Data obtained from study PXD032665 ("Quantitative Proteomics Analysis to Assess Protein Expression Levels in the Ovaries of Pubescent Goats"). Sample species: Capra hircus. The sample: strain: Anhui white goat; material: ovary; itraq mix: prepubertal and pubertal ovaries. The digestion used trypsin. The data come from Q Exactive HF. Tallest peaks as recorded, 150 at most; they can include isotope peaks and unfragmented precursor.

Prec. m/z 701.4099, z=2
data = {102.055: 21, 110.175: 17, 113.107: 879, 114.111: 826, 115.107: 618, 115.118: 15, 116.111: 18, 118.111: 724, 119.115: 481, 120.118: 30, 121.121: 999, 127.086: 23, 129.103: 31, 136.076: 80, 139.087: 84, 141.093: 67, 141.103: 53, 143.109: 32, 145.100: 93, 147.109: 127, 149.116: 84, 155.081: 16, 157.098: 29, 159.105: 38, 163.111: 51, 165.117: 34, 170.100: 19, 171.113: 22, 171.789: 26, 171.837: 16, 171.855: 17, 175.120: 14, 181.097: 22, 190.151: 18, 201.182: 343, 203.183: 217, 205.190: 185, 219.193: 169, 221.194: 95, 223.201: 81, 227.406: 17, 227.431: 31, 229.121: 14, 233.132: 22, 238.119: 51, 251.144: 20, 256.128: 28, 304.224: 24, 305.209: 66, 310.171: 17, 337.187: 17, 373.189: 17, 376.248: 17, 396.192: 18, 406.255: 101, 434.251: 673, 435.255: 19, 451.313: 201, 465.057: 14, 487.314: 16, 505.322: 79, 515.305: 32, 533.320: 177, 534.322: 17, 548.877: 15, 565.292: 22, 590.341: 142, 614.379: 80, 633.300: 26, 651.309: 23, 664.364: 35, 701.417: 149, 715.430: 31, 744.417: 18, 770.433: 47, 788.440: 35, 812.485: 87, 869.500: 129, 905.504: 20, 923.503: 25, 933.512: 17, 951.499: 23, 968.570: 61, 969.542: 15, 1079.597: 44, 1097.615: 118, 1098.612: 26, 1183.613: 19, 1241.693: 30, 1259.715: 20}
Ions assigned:
y1 +K[+304.2054] 451.313
y2 +Y 614.379
y3 +T 715.430
y4 +P 812.485
y5 +G 869.500
y6 +V 968.570
b1 +[+304.2054]-E 434.251
b2 +V 533.320
b3 +G 590.341
b5 +PT 788.440
b6 +Y 951.499
b2-H2O 515.305
b5-H2O 770.433
b6-H2O 933.512
a1 406.255
a2 505.322
a6 923.503
internal GP-CO 127.086
internal VG-CO 129.103
internal GP 155.081
internal VG 157.098
internal GPT-H2O 238.119
internal GPT 256.128
imm(E) 102.055
imm(Y) 136.076
intact tag 305.209
reporter 113.107
reporter 114.111
reporter 115.107
reporter 115.118
reporter 116.111
reporter 118.111
reporter 119.115
reporter 120.118
reporter 121.121
b1 isotope 435.255
b2 isotope 534.322
First choice: [+304.2054]-EVGPTYK[+304.2054]
Confidence: secure
Not ruled out: -
Modified residues: an iTRAQ 8-plex tag on the N-terminus and an iTRAQ 8-plex tag on K7
Mass error: -5.2 ppm
Share of listed intensity explained: 72%
Cleavages seen: 6 of 6
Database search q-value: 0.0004
Neutral mass: 1400.805 Da
Order not shown by the fragments: none